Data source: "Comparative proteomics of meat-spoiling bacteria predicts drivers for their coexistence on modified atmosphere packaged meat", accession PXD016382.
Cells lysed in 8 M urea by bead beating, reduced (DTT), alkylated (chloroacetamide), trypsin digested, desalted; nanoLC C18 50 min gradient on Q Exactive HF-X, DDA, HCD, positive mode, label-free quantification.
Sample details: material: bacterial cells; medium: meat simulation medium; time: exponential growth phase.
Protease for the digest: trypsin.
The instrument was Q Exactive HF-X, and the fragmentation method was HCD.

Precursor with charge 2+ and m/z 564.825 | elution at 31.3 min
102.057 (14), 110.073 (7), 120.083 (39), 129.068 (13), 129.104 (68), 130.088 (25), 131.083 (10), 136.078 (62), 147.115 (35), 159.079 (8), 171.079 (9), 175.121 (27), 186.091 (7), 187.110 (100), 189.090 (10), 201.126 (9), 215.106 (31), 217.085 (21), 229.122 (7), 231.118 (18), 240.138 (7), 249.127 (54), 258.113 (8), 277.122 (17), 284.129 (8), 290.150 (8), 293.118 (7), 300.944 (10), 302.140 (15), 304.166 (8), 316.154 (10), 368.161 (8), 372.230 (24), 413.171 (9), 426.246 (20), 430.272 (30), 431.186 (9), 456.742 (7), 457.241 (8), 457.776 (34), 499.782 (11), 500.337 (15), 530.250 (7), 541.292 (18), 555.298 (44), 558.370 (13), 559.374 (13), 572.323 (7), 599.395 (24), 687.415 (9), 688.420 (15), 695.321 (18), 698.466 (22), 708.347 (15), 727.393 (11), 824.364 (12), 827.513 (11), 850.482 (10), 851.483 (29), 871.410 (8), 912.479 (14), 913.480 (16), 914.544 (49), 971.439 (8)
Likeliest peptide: DVSEVVKGPAK (prob. 99%)
Mods: none
Molecular formula: C49H85N13O17
Organism: Carnobacterium divergens
Observed mass: 1127.635 Da
Matched peaks: 147.115 y(1); 372.230 y(4); 599.395 y(6); 698.466 y(7); 827.513 y(8); 914.544 y(9); 457.776 y(9)(2+); 215.106 b(2); 302.140 b(3); 431.186 b(4); 530.250 b(5); 129.104 y(1)-H2O; 130.088 y(1)-NH3; 201.126 y(2)-NH3; 284.129 b(3)-H2O; 413.171 b(4)-H2O; 187.110 a(2); 316.154 internal VSE; 102.057 immonium E